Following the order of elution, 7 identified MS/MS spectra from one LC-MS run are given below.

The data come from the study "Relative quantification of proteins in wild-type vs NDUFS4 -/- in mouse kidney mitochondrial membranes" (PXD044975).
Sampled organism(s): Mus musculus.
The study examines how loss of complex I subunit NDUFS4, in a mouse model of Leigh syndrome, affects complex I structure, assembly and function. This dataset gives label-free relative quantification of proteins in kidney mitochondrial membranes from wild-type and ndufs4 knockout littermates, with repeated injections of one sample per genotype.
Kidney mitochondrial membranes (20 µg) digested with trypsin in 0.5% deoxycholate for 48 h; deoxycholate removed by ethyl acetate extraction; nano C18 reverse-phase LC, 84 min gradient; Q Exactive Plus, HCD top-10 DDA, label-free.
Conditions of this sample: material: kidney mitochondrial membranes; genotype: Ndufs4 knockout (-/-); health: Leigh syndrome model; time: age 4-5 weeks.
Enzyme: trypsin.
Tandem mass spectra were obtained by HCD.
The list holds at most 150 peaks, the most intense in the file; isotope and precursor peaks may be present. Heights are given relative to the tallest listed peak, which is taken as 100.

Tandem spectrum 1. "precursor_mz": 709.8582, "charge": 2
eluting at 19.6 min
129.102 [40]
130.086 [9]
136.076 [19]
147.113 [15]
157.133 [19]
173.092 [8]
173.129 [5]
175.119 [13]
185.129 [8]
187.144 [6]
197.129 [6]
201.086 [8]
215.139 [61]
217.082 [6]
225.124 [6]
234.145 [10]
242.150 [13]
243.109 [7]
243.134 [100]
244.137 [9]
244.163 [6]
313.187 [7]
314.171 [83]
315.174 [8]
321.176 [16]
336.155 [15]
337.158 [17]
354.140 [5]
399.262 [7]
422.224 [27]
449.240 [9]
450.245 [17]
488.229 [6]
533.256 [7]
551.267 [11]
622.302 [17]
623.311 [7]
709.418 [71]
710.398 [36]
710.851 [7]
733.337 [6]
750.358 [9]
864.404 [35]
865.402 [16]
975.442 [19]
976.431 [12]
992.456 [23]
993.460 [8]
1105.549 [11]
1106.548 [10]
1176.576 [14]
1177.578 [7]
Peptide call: LEALQNQAETSSK
Est. probability: 0.99
Alternatives: nothing close
Modifications: none
Bond coverage: 11 of 12
Taxon: Mus musculus
Observed mass: 1417.702 Da
Marked peaks:
129.10 y1-H2O
130.09 y1-NH3
147.11 y1
157.13 int AL-CO
173.09 int EA-CO
185.13 int AL
201.09 int EA
215.14 a2
225.12 b2-H2O
234.15 y2
242.15 int LQ
243.11 int QN
243.13 b2
244.14 b2 M+1
313.19 int ALQ
314.17 b3
315.17 b3 M+1
321.18 y3
422.22 y4
488.23 y9-NH3²⁺
533.26 y5-H2O
551.27 y5
622.30 y6
623.31 y6 M+1
733.34 y7-NH3
750.36 y7
864.40 y8
865.40 y8 M+1
975.44 y9-NH3
992.46 y9
993.46 y9 M+1
1105.55 y10
1106.55 y10 M+1
1176.58 y11
1177.58 y11 M+1

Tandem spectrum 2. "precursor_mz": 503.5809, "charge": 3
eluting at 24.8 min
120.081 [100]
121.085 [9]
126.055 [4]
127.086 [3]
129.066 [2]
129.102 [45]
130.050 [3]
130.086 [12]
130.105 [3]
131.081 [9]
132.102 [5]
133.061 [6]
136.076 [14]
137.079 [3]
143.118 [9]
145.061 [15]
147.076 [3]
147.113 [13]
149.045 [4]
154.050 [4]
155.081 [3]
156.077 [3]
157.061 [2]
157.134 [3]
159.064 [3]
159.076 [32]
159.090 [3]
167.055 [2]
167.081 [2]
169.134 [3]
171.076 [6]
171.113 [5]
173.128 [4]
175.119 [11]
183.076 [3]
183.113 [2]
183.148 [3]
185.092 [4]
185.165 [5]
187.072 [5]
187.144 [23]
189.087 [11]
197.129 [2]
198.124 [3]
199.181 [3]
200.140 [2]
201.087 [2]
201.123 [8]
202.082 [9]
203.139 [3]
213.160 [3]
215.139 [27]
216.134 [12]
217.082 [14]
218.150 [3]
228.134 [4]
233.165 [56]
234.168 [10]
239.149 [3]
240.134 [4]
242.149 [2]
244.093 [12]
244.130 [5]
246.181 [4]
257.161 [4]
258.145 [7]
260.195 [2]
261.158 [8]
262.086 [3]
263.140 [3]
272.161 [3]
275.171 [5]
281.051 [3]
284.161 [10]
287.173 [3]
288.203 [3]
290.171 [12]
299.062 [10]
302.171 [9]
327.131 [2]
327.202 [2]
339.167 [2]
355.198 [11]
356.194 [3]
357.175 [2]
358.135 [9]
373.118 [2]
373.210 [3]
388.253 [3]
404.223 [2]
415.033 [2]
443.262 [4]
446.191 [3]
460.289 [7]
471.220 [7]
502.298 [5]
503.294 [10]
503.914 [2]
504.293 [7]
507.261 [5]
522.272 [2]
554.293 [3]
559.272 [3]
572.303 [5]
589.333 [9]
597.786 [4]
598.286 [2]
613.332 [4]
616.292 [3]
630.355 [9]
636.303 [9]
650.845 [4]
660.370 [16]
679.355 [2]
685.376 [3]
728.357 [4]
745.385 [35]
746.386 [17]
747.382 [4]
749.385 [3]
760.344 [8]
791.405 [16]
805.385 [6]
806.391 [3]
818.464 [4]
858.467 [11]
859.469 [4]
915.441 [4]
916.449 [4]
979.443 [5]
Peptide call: SGGLSKDDIENM(+15.99)VK
Est. probability: 0.90
Alternatives: nothing close
Modifications: oxidation on M12
Bond coverage: 9 of 13
Taxon: Mus musculus
Observed mass: 1507.721 Da
Marked peaks:
129.10 y1-H2O
130.09 y1-NH3
130.11 y1-H2O M+1
145.06 b2
147.11 y1
202.08 b3
246.18 y2
443.26 y4-CH4SO
507.26 y4
572.30 y5-CH4SO
597.79 y10²⁺
598.29 y10²⁺ M+1
636.30 y5
749.39 y6
760.34 b8
915.44 y8-CH4SO
916.45 y8-CH4SO M+1
979.44 y8

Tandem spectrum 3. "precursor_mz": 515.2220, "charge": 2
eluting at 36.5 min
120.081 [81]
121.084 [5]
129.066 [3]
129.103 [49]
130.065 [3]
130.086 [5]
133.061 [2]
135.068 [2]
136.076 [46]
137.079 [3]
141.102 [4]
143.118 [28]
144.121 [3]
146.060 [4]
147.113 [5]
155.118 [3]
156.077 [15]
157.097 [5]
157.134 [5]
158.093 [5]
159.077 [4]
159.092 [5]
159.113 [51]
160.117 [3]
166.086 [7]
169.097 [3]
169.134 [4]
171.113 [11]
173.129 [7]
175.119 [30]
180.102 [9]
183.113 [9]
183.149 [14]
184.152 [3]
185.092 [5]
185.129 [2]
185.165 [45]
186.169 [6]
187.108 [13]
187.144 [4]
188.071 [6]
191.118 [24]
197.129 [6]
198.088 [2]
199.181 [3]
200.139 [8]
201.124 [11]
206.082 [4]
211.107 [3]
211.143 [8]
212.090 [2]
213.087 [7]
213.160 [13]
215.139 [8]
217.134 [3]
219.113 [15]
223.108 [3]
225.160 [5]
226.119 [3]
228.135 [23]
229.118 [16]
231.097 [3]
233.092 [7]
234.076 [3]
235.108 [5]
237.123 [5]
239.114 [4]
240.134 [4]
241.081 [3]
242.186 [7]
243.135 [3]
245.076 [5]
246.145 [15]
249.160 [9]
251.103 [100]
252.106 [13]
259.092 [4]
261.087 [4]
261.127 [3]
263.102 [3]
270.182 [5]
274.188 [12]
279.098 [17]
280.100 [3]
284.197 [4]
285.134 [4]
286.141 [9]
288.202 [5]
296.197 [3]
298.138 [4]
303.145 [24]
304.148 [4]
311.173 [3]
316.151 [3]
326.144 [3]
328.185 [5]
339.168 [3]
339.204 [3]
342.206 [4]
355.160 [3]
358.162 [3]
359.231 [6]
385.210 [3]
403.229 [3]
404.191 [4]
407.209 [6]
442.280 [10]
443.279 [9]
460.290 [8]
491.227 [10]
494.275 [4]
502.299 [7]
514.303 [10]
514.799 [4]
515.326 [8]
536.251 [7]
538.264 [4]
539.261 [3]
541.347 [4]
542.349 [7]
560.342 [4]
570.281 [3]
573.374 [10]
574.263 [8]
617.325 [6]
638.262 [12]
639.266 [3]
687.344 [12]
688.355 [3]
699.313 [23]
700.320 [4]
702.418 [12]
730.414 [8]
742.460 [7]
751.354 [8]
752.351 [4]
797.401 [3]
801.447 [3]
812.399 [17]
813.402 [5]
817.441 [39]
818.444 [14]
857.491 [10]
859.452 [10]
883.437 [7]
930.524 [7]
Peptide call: DYLM(+15.99)STHF
Est. probability: 0.85
Alternatives: nothing close
Modifications: oxidation on M4
Bond coverage: 6 of 7
Taxon: Mus musculus
Observed mass: 1028.429 Da
Marked peaks:
120.08 imm(F)
121.08 imm(F) M+1
136.08 imm(Y)
137.08 imm(Y) M+1
166.09 y1
251.10 a2
252.11 a2 M+1
261.09 b2-H2O
279.10 b2
280.10 b2 M+1
285.13 y2-H2O
303.15 y2
304.15 y2 M+1
326.14 int STH
404.19 y3
491.23 y4
574.26 y5-CH4SO
638.26 y5
639.27 y5 M+1
687.34 y6-CH4SO
751.35 y6
752.35 y6 M+1

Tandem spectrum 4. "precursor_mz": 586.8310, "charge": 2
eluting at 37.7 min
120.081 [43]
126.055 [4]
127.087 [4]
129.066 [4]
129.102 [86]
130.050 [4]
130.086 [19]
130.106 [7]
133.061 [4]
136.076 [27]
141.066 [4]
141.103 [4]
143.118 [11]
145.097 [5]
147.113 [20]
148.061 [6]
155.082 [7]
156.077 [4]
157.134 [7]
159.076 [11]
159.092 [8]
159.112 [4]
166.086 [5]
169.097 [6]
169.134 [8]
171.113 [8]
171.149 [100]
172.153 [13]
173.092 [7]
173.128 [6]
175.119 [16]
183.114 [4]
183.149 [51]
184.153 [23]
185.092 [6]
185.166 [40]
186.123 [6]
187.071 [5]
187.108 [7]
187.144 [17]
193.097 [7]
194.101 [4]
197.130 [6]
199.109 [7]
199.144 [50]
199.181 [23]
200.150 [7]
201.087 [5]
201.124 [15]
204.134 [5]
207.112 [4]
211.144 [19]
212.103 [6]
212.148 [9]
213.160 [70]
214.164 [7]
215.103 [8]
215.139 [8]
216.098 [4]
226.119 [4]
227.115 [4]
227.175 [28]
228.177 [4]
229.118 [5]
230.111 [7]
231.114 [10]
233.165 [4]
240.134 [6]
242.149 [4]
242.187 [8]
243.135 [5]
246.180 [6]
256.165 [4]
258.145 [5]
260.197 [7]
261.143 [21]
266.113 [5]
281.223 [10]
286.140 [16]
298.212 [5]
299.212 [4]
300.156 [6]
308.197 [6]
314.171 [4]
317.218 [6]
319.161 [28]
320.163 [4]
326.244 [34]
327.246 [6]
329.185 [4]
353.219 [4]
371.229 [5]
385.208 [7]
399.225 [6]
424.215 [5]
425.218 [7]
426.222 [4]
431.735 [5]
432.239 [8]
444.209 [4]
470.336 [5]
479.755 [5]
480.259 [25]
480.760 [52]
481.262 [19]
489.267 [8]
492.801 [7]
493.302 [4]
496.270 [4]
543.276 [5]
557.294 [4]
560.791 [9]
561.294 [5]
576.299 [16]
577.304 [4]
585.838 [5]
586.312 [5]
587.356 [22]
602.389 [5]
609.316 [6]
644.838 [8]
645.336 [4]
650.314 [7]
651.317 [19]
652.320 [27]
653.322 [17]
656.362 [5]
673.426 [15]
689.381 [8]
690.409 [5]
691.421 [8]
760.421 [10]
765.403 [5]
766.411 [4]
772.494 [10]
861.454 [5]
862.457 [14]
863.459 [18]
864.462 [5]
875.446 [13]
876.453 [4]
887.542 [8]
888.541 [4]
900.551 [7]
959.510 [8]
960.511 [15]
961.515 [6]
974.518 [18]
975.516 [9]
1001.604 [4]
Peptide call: VVVDALSGLKGD
Est. probability: 0.98
Alternatives: nothing close
Modifications: none
Bond coverage: 7 of 11
Taxon: Mus musculus
Observed mass: 1171.647 Da
Marked peaks:
171.15 a2
172.15 a2 M+1
199.14 b2
200.15 b2 M+1
298.21 b3
319.16 y3
320.16 y3 M+1
489.27 y5
576.30 y6
577.30 y6 M+1
689.38 y7
760.42 y8
875.45 y9
876.45 y9 M+1
974.52 y10
975.52 y10 M+1

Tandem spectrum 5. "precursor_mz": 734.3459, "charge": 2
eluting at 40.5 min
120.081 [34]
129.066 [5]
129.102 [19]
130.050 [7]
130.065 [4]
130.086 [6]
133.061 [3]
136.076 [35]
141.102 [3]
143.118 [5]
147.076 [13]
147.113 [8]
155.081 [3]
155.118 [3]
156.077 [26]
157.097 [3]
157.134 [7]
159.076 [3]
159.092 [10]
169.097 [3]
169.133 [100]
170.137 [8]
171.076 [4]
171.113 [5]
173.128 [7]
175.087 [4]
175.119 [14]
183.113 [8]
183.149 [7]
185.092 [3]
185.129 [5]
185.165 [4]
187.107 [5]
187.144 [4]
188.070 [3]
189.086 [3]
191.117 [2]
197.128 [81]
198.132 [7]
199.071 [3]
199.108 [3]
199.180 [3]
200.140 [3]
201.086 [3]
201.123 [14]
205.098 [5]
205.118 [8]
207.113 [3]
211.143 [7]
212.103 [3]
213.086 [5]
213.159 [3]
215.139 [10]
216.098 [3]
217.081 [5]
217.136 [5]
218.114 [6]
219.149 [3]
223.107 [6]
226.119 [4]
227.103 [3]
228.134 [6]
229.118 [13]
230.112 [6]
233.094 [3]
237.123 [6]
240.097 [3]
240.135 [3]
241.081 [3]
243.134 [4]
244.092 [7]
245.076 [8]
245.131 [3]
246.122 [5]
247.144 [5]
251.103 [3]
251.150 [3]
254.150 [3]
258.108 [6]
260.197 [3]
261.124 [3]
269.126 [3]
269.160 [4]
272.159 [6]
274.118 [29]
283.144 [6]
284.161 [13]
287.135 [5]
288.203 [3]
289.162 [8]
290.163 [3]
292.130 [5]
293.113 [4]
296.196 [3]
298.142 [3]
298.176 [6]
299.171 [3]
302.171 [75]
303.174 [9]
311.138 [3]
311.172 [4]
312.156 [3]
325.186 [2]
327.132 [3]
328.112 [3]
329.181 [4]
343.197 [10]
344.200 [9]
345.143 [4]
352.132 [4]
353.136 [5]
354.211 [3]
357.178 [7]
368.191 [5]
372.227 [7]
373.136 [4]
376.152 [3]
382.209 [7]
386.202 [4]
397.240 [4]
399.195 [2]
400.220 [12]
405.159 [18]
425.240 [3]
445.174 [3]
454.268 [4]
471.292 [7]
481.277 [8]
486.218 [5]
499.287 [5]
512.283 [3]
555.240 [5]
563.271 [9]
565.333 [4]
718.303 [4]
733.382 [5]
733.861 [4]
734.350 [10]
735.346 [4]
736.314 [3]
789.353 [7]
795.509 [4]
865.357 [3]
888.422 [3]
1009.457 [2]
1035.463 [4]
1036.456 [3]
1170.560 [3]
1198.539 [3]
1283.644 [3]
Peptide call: LDQESYETSIPVS
Est. probability: 0.99
Alternatives: nothing close
Modifications: none
Bond coverage: 7 of 12
Taxon: Mus musculus
Observed mass: 1466.677 Da
Marked peaks:
136.08 imm(Y)
187.11 y2-H2O
201.12 a2
205.12 y2
229.12 b2
284.16 y3-H2O
298.18 int SIP
302.17 y3
303.17 y3 M+1
327.13 int QES-H2O
329.18 a3
345.14 int QES
357.18 b3
373.14 int DQE
397.24 y4-H2O
486.22 b4
555.24 b5-H2O
718.30 b6-H2O
734.35 p²⁺
736.31 b6
865.36 b7

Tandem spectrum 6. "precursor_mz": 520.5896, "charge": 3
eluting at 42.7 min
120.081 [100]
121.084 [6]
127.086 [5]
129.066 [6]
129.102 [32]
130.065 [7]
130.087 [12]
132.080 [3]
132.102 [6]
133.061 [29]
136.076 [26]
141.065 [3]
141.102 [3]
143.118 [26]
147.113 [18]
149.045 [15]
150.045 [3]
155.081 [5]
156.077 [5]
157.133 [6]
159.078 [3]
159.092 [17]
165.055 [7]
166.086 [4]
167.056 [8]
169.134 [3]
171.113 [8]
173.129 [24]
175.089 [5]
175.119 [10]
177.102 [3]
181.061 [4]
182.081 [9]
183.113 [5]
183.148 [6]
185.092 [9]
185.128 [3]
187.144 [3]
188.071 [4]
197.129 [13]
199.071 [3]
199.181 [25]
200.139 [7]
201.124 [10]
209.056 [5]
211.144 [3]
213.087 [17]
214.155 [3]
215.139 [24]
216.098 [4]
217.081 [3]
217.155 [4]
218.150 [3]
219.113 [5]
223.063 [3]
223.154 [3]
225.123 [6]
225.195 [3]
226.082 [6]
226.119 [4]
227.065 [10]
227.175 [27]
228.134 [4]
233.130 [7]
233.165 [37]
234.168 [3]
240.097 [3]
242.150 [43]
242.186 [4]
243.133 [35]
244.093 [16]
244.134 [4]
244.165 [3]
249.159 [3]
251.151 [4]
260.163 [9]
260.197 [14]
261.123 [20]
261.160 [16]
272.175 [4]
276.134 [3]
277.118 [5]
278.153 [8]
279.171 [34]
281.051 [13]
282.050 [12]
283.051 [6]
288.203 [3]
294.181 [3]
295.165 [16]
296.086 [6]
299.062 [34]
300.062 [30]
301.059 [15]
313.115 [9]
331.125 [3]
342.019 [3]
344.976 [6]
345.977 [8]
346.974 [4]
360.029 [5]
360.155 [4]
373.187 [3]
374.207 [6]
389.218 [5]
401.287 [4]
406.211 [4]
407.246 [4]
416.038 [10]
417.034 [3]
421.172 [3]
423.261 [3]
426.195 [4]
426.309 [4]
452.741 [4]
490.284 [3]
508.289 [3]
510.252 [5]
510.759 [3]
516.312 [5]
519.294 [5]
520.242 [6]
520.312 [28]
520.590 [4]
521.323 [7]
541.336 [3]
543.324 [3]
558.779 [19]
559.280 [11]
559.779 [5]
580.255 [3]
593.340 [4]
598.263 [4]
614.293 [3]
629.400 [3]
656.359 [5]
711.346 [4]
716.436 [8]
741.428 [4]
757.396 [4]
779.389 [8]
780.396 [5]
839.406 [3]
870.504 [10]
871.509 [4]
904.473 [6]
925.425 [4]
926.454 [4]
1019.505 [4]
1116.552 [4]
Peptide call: DQSLPDFTHIQMK
Est. probability: 0.99
Alternatives: nothing close
Modifications: none
Bond coverage: 10 of 12
Taxon: Mus musculus
Observed mass: 1558.747 Da
Marked peaks:
120.08 imm(F)
121.08 imm(F) M+1
129.10 y1-H2O
130.09 y1-NH3
147.11 y1
216.10 a2
226.08 b2-H2O
227.07 b2-NH3
244.09 b2
261.12 y2-NH3
278.15 y2
313.12 b3-H2O
331.13 b3
360.16 int PDF
406.21 y3
426.20 b4-H2O
452.74 y7²⁺
510.25 y8²⁺
520.59 p³⁺
558.78 y9²⁺
559.28 y9²⁺ M+1
559.78 y9²⁺ M+2
598.26 int PDFTH
656.36 y5
711.35 int PDFTHI
757.40 y6
904.47 y7
1019.51 y8
1116.55 y9

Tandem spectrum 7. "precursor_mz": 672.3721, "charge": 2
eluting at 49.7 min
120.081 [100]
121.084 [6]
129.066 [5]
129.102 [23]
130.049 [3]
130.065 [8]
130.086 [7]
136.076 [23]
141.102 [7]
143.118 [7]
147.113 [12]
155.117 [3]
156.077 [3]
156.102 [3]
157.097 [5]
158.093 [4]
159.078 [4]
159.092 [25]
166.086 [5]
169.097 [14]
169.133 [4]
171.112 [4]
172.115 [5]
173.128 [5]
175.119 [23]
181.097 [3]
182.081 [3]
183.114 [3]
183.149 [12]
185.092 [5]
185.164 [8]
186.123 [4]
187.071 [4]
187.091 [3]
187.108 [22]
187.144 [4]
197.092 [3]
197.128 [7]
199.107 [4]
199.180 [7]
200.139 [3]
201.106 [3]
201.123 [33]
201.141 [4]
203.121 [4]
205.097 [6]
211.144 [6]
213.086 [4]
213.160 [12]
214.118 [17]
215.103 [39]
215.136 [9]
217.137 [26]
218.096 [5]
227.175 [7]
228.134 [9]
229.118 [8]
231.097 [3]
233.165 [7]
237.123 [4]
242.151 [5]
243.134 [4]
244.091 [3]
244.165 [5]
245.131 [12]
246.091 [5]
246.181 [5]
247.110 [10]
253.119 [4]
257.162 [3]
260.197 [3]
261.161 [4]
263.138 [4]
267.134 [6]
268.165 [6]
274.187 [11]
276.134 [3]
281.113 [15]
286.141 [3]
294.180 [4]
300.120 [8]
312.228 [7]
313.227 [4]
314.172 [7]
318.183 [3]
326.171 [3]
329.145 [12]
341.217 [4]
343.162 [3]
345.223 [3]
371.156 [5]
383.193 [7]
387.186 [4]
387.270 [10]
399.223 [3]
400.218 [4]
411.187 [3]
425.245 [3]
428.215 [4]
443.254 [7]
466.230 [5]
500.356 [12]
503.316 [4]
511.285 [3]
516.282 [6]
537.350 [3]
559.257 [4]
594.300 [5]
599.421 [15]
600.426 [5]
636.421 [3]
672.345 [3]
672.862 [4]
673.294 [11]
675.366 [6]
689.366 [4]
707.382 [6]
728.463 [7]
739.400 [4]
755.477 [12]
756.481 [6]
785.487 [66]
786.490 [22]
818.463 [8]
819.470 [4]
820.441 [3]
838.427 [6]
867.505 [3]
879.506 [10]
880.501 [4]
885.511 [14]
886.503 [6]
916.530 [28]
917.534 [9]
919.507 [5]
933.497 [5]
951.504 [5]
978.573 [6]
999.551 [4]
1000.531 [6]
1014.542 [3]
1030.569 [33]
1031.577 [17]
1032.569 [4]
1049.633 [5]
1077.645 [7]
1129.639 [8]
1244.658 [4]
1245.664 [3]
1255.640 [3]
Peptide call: VDVNMGEVLLVR
Est. probability: 0.99
Alternatives: nothing close
Modifications: none
Bond coverage: 11 of 11
Taxon: Mus musculus
Observed mass: 1342.730 Da
Marked peaks:
158.09 y1-NH3
175.12 y1
187.11 a2
197.09 b2-H2O
215.10 b2
257.16 y2-NH3
274.19 y2
286.14 int GEV
314.17 b3
329.15 int DVN
387.27 y3
399.22 int GEVL
400.22 a4
411.19 b4-NH3
428.22 b4
500.36 y4
559.26 b5
599.42 y5
600.43 y5 M+1
728.46 y6
785.49 y7
786.49 y7 M+1
916.53 y8
917.53 y8 M+1
1030.57 y9
1031.58 y9 M+1
1129.64 y10
1244.66 y11
1245.66 y11 M+1